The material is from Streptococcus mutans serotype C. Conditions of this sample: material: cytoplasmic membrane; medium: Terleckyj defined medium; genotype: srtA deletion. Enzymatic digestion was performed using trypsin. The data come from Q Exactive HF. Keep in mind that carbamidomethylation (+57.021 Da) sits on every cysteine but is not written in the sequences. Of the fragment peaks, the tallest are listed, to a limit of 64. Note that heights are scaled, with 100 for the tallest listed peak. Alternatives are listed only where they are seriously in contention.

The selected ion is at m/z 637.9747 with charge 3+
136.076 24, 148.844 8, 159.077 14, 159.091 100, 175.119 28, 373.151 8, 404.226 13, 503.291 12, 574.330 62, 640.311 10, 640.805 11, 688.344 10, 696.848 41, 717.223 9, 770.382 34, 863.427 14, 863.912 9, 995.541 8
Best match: GEWFLFDHNGIAVTGAR + a sodium ion in place of a proton (+21.982 Da) (site open) (prob. 90%)
Observed mass: 1910.902 Da
Labelled peaks: a2 (159.077), imm W (159.091), y1 (175.119), b3 (373.151), y4 (404.226), y5 (503.291), y6 (574.330), y12++ (640.311), y13-NH3++ (688.344), y13++ (696.848), y14++ (770.382), y15++ (863.427), y10 (995.541)